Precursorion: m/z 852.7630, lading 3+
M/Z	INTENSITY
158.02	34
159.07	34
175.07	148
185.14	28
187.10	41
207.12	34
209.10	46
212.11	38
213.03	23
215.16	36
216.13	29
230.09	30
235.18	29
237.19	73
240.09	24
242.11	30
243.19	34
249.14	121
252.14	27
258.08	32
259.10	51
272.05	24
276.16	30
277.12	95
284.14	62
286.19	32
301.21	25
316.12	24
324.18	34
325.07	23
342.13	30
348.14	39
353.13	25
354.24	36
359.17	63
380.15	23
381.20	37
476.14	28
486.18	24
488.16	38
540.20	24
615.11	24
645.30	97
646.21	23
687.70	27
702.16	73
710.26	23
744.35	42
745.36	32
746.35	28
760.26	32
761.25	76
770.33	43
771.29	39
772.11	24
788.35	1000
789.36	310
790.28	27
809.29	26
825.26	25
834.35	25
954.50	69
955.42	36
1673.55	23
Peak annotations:
mz,ion
159.07,W immonium
175.07,y1
249.14,a2
252.14,y4^2
259.10,b2-H2O
277.12,b2
286.19,y2-NH3
348.14,b3
540.20,a5
645.30,y6
646.21,y6 iso1
744.35,b12^2
954.50,y9
955.42,y9 iso1
Top hit: FEAYGWHVIRDIDGHDAASIKR (confidence 90%)
Formula: C115H170N34O33; Theoretical neutral mass: 2555.2670 Da; Precursor mass error: +0.1 ppm; Explained intensity: 22%; Backbone bonds with an ion: 7 of 21; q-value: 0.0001; Protein's organism: Escherichia coli

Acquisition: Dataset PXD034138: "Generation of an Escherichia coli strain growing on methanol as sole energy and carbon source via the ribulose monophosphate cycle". This one is from Escherichia coli. Conditions of this sample: material: cells. Proteins were digested with trypsin. Spectra were acquired on Orbitrap Fusion Lumos. Fragment masses are of low resolution, good to about 0.5 m/z.